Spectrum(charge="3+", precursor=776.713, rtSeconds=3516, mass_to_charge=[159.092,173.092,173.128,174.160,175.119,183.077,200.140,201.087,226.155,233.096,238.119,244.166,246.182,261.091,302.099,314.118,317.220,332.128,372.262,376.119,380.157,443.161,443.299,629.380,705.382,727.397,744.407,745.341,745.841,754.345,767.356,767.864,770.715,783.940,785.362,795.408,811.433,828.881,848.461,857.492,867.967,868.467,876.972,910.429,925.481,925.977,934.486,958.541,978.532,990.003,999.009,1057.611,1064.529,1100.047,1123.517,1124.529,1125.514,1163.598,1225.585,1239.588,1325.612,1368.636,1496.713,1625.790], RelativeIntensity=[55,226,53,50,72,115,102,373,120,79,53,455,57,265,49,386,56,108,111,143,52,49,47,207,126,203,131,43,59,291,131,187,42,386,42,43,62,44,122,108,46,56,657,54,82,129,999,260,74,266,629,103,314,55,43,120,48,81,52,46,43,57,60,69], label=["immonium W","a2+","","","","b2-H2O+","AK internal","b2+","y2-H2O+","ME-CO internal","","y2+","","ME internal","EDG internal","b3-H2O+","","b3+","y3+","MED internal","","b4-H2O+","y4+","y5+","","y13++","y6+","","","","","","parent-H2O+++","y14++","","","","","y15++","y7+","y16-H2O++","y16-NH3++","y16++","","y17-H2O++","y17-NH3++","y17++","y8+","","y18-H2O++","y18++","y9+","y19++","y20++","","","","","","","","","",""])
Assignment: EAMEDGEID(-h2o)GNKVTLDWAKPK [strong, 85%]
Modifications: dehydration on D9
Chemical formula: C101H158N26O35S
Calculated mass: 2327.1104 Da
Share of listed intensity explained: 78%
Bond coverage: 16 of 20
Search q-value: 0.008

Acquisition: Sample organism: Cricetulus griseus. Sample conditions: strain: CHO-K1GS (non-antibody producing); material: cell pellet; medium: CD FortiCHO with 4 mM L-glutamine; treatment: cycloheximide before harvest; dose: 100 µg/ml for 5 min; time: 96 h (exponential phase). Proteins were cut into peptides with trypsin. The fragmentation method was HCD, and the measurements were made on Orbitrap Eclipse.